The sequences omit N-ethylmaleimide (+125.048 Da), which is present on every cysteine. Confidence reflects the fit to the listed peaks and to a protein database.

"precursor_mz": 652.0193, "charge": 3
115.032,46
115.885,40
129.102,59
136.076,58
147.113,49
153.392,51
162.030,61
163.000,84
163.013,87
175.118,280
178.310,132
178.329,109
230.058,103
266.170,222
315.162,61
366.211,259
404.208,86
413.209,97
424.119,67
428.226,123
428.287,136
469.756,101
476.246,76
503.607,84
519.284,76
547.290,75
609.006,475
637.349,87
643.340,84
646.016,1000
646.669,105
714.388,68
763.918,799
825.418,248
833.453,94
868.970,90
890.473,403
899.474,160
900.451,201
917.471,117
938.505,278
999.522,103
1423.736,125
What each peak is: 175.118 [y1 +R] | 266.170 [y4^2 +SLR] | 366.211 [y6^2 +AE] | 917.471 [y8 +GE] | 763.918 [y14^2] | 609.006 [y17^3 +AAR] | 428.226 [b4] | 825.418 [b8] | 413.209 [b8^2] | 938.505 [b9 +L] | 469.756 [b9^2] | 519.284 [b10^2 +V] | 1423.736 [b14] | 890.473 [b17^2 +SLR] | 643.340 [y5-17] | 714.388 [y6-17] | 899.474 [y8-18] | 900.451 [y8-17] | 999.522 [y9-17] | 833.453 [y15-17^2] | 868.970 [y16-17^2] | 404.208 [b8-18^2] | 646.016 [parent-18^3]
Match: EAARPATQLVGEAESLRR
Chance of being right: 0.90
Other contenders: -
Calculated monoisotopic mass: 1953.0392 Da | Error: -1.6 ppm | Intensity explained: 78% | Protein: protein-ribulosamine 3-kinase (FGENESH: predicted gene_9.8, A0A0K3CNR0) | Measured neutral mass: 1953.036 Da | Residues whose order the peaks leave open: A2-R4, P5-Q8, G11-E12, A13-E14, S15-R17

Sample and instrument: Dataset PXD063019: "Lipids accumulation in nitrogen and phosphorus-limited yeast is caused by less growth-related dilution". Species in the dataset: Yarrowia lipolytica and Rhodotorula toruloides. The sample: strain: IFO0880; material: cells; method: label-free data-dependent acquisition, Orbitrap Fusion Lumos. The proteins underwent trypsin digestion. For these spectra the fragmentation method was HCD.